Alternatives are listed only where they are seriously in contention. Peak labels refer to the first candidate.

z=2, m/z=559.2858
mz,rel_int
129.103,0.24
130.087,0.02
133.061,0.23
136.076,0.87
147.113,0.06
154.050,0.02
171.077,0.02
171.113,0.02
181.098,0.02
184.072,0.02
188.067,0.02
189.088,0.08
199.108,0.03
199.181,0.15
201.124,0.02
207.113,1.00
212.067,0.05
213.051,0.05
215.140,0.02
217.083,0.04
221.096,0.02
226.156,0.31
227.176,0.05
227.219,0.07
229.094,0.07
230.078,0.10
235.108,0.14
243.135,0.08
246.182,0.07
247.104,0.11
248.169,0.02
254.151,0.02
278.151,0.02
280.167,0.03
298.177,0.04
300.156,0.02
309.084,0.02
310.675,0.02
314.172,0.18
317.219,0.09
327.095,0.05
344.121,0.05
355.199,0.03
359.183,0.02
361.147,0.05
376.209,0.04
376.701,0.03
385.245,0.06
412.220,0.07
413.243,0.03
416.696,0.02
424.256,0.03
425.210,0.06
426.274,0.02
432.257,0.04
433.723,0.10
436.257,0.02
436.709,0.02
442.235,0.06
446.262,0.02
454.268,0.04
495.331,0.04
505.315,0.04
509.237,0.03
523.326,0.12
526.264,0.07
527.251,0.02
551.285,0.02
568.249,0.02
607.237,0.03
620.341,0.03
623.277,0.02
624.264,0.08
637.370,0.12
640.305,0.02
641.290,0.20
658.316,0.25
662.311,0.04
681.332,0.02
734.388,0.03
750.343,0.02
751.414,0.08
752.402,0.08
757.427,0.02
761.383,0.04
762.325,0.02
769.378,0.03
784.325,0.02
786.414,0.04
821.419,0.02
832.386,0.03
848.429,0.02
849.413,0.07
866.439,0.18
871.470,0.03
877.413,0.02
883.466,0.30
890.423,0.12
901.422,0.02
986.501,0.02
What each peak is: 133.06 = y1 | 247.10 = y2 | 361.15 = y3 | 658.32 = y6 | 786.41 = y7 | 883.47 = y8 | 442.24 = y8++ | 235.11 = b2 | 757.43 = b7 | 871.47 = b8 | 229.09 = y2-H2O | 230.08 = y2-NH3 | 344.12 = y3-NH3 | 640.31 = y6-H2O | 641.29 = y6-NH3 | 866.44 = y8-NH3 | 433.72 = y8-NH3++ | 207.11 = a2 | 171.11 = int(PT-CO) | 181.10 = int(PT-H2O) | 199.11 = int(PT) | 201.12 = int(TV) | 226.16 = int(PK) | 280.17 = int(PTV-H2O) | 298.18 = int(PTV) | 412.22 = int(PTVN) | 424.26 = int(PKPT) | 426.27 = int(KPTV) | 523.33 = int(PKPTV) | 526.26 = int(PTVNN) | 637.37 = int(PKPTVN) | 136.08 = Y immonium
Sequences that fit:
1. AYPKPTVNNN, 99%
Molecular formula: C49H76N14O16; Calculated mass: 1116.5564 Da; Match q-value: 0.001; Species: Danio rerio; Observed mass: 1116.557 Da; Order taken from the database: A1-Y2, P5-V7

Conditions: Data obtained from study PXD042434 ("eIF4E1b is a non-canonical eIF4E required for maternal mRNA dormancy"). Sample: Danio rerio. The study asks how the germline-specific cap-binding protein eIF4E1b stores and represses maternal mRNAs in zebrafish. Interaction partners were identified by anti-GFP immunoprecipitation with mass spectrometry from oocytes and embryos expressing GFP-tagged eIF4E1b or eIF4E1c, with wild-type lysates as bead controls. TMT proteomics of embryo stages and proteomics of mutant gonads were also performed. Digestion was done with trypsin. Dissociation method: HCD.